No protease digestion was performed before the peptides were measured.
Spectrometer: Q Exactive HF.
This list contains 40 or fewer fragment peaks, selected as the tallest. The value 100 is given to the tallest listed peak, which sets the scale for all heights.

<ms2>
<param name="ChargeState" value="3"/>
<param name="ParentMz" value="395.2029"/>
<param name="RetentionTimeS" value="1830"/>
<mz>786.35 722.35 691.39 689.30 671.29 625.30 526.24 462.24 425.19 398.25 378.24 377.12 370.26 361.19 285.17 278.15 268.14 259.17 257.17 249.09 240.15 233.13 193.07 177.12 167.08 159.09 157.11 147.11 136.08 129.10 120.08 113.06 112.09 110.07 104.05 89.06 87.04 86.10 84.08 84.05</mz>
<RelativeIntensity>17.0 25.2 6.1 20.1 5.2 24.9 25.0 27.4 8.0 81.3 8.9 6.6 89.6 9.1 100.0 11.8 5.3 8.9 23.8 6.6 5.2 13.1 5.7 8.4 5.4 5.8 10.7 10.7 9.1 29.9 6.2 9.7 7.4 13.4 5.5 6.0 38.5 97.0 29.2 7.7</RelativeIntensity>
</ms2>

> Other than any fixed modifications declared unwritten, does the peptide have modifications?
Yes, modified as follows: oxidation on M7.

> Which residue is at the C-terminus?
Lysine [K].

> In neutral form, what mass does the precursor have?
1182.587 Da, i.e. (m/z − 1.00728) × 3.

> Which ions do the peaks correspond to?
285.17 = b2; 86.10 = Imm-L/I; 370.26 = a3; 398.25 = b3; 129.10 = y1-H2O; 84.08 = Imm-K-NH3; 462.24 = y4-CH4SO; 722.35 = y6-CH4SO; 526.24 = y4; 625.30 = y5-CH4SO; 257.17 = a2; 689.30 = y5; 786.35 = y6; 278.15 = y2; 147.11 = y1; 361.19 = y3-CH4SO; 136.08 = Imm-Y; 425.19 = y3; 84.05 = Imm-Q-NH3; 112.09 = Imm-R-NH3; 249.09 = int. TM[Oxidation]; 104.05 = Imm-M; 268.14 = b2-NH3; 671.29 = y5-H2O

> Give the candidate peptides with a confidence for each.
RQIPYTM[Oxidation]MK
Confidence in the match: good, 90%
Alternative assignments: RQIPYTMM[Oxidation]K - speculative, 5%

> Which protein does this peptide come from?
Solute carrier family 25 member 3 (SLC25A3, Q00325), residues 226 to 234.

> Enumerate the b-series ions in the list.
b2 and b3.

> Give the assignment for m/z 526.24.
Peak m/z 526.24 -> y4: the last 4 residues (TMMK), charge 1+.

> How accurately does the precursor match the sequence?
theoretical_mz=395.2036; error=-1.7 ppm.